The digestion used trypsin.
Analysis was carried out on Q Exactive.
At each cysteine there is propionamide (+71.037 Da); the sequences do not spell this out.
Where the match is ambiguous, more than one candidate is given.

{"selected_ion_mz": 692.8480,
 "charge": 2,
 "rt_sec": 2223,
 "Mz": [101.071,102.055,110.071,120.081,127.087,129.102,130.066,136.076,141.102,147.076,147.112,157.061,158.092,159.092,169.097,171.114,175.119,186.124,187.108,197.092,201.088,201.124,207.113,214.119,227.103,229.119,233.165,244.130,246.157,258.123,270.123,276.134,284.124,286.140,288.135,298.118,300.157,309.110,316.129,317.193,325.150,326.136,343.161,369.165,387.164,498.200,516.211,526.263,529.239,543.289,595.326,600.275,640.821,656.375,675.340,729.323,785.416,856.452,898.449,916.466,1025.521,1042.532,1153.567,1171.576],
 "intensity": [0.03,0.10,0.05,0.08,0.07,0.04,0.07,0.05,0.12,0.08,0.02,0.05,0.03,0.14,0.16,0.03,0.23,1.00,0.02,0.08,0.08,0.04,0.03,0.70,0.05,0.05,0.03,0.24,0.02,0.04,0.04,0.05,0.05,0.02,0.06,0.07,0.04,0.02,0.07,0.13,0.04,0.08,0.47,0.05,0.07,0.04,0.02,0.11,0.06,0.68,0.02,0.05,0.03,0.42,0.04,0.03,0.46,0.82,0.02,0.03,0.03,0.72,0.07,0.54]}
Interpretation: NVEWAELPEAAR
How sure: 99%
Calculated mass: 1383.6783 Da | Mass error: +2.3 ppm | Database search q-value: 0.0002 | Observed mass: 1383.681 Da
Marked peaks: 102.055 E immonium, 158.092 y1-NH3+, 159.092 W immonium, 175.119 y1+, 186.124 a2+, 197.092 b2-NH3+, 201.088 int. AE, 201.124 int. VE-CO, 214.119 b2+, 227.103 int. PE, 229.119 int. VE, 246.157 y2+, 258.123 int. WA, 288.135 int. EW-CO, 298.118 int. EW-H2O, 316.129 int. EW, 317.193 y3+, 325.150 b3-H2O+, 326.136 b3-NH3+, 343.161 b3+, 387.164 int. EWA, 516.211 int. EWAE, 526.263 y5-NH3+, 529.239 b4+, 543.289 y5+, 600.275 b5+, 656.375 y6+, 729.323 b6+, 785.416 y7+, 856.452 y8+, 1042.532 y9+, 1153.567 y10-H2O+, 1171.576 y10+